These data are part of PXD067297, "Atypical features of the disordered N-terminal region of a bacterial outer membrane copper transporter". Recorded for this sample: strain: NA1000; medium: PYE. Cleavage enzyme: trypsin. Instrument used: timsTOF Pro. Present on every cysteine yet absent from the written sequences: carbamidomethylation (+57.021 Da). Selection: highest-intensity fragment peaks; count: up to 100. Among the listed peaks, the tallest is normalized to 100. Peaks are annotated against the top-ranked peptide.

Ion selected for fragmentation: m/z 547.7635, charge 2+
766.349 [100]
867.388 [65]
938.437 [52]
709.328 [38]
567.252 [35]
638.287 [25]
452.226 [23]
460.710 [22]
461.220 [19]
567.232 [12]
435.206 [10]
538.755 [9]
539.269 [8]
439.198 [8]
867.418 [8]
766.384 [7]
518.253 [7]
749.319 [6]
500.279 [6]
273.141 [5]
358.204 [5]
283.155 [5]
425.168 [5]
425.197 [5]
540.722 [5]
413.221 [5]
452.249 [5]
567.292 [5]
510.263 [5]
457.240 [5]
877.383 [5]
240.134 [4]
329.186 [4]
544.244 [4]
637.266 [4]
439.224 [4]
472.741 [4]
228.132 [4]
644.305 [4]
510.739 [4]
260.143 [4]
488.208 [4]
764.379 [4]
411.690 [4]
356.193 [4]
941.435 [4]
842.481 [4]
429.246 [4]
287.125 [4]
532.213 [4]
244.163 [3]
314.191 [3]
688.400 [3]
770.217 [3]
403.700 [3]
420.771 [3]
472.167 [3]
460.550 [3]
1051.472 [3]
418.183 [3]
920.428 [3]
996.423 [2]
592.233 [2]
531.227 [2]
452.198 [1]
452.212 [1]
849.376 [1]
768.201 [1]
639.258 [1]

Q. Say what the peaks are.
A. b3 = 228.132, b4 = 329.186, y9-H2O++ = 425.197, a6 = 429.246, y4-NH3 = 435.206, b6-H2O = 439.224, y4 = 452.226, b6 = 457.240, y10-H2O++ = 460.710, b7-H2O = 510.263, y11-NH3++ = 510.739, precursor-H2O++ = 538.755, y5 = 567.252, y6 = 638.287, y7 = 709.328, y8-NH3 = 749.319, y8 = 766.349, y9-H2O = 849.376, y9 = 867.388, b11 = 920.428, y10 = 938.437

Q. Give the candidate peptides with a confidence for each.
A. GVATGAADGYGR
Match confidence: very strong, 99%

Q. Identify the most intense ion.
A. m/z 766.349 is assigned as y8, that is, the last 8 residues (GAADGYGR), charge 1+.